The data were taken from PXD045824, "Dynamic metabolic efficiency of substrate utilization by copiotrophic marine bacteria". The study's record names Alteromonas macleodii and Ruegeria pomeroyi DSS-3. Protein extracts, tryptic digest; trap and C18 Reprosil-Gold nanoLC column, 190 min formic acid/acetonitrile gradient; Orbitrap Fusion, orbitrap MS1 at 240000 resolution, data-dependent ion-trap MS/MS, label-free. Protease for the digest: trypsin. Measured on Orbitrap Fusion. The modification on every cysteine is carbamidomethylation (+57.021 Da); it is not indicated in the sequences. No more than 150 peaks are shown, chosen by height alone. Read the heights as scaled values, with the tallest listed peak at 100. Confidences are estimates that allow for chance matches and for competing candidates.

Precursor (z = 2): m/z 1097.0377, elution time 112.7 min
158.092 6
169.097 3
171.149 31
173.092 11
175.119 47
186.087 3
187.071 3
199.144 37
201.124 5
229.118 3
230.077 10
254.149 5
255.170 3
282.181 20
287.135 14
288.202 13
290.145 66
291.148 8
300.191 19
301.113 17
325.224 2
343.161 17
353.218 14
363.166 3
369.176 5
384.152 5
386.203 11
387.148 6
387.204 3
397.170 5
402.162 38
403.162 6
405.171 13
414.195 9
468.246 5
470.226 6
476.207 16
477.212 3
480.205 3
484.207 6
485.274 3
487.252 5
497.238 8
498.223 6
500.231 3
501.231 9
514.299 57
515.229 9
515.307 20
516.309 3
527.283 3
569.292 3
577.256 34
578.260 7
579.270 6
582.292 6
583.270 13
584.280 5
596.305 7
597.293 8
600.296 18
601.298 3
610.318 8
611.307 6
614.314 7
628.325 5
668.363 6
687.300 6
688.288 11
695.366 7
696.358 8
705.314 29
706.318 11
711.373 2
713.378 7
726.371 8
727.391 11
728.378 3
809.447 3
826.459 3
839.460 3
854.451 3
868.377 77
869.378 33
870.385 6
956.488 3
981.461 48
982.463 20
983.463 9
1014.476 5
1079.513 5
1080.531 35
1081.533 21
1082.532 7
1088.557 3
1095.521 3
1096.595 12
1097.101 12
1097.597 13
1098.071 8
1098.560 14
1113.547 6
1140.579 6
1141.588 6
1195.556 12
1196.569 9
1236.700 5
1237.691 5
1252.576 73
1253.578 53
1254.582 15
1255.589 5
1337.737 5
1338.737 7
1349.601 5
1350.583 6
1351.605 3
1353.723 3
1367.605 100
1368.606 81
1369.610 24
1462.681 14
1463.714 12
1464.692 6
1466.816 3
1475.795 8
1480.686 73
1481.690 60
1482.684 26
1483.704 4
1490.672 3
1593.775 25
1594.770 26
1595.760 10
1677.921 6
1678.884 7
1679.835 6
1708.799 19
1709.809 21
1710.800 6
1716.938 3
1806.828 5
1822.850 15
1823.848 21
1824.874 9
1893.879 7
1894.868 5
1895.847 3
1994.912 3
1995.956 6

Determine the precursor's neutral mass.
It is 2192.061 Da, since (m/z − 1.00728) × 2 gives that value.

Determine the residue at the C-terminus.
Arginine (R).

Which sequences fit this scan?
  VVTANDLLDGDVIYQTADDR - almost certain

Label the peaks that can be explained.
ion	m/z
y1-NH3	158.092
a2	171.149
int. TA	173.092
y1	175.119
int. AN	186.087
int. AD	187.071
b2	199.144
int. VT	201.124
int. DL	229.118
int. ND	230.077
b3-H2O	282.181
int. TAN	287.135
y2	290.145
y2 iso1	291.148
b3	300.191
int. AND	301.113
int. NDL	343.161
b4-H2O	353.218
int. VTAN	386.203
int. DGDV	387.148
int. VTAN iso1	387.204
int. TAND	402.162
int. TAND iso1	403.162
y3	405.171
int. ANDL	414.195
b5-NH3	468.246
y4	476.207
y4 iso1	477.212
b5	485.274
y5	577.256
y5 iso1	578.260
b6-H2O	582.292
b6-NH3	583.270
b6	600.296
b6 iso1	601.298
y6-H2O	687.300
y6-NH3	688.288
b7-H2O	695.366
b7-NH3	696.358
y6	705.314
y6 iso1	706.318
b7	713.378
b8-NH3	809.447
b8	826.459
y7	868.377
y7 iso1	869.378
y7 iso2	870.385
y8	981.461
y8 iso1	982.463
y8 iso2	983.463
y9	1080.531
y9 iso1	1081.533
y9 iso2	1082.532
b11	1113.547
y10	1195.556
y10 iso1	1196.569
y11	1252.576
y11 iso1	1253.578
y11 iso2	1254.582
y11 iso3	1255.589
y12-H2O	1349.601
y12-NH3	1350.583
y12	1367.605
y12 iso1	1368.606
y12 iso2	1369.610
y13-H2O	1462.681
y13	1480.686
y13 iso1	1481.690
y13 iso2	1482.684
y14	1593.775
y14 iso1	1594.770
y14 iso2	1595.760
y15	1708.799
y15 iso1	1709.809
y15 iso2	1710.800
y16	1822.850
y16 iso1	1823.848
y17	1893.879
y17 iso1	1894.868
y18	1994.912

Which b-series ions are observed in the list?
b2, b3, b5, b6, b7, b8 and b11.